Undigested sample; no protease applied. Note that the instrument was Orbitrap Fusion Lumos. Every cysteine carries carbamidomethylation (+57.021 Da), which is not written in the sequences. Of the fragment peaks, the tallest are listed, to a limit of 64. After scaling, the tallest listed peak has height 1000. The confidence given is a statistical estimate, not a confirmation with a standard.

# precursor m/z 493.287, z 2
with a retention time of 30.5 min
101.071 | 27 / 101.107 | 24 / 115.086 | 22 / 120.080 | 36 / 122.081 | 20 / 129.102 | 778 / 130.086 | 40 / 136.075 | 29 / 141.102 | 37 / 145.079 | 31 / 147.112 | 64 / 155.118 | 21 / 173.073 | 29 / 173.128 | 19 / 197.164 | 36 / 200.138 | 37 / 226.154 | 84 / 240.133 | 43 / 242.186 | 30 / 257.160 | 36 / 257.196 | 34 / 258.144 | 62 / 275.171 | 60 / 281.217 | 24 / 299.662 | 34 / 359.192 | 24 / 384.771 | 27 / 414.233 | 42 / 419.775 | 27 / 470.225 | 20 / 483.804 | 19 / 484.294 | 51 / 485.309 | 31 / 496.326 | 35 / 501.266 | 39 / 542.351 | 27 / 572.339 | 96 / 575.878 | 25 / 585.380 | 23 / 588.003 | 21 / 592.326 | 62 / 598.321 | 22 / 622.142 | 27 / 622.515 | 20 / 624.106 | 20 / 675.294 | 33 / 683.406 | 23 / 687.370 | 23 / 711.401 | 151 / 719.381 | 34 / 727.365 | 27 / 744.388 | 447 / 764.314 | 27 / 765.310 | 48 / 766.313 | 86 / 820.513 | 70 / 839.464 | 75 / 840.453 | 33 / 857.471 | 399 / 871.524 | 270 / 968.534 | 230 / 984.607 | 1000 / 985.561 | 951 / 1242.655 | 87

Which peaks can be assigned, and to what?
ion	m/z
y1	147.11
y2	275.17
y4	485.31
y5	572.34
y6	687.37
y7	744.39
y8	857.47
b2	242.19
b4	414.23
b5	501.27
b6	598.32
b6++	299.66
b7	711.40
b8	839.46
y1-H2O	129.10
y1-NH3	130.09
y2-H2O	257.16
y2-NH3	258.14
y7-NH3	727.37
a1	101.11
a7	683.41
prec	985.56
immonium Q	101.07

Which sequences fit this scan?
KLGDSPIQK
Confidence: confident

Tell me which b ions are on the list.
b2, b4, b5, b6, b7 and b8.

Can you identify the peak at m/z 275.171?
m/z 275.171 is labelled y2, which refers to the last 2 residues (QK), charge 1+.

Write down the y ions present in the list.
y1, y2, y4, y5, y6, y7 and y8.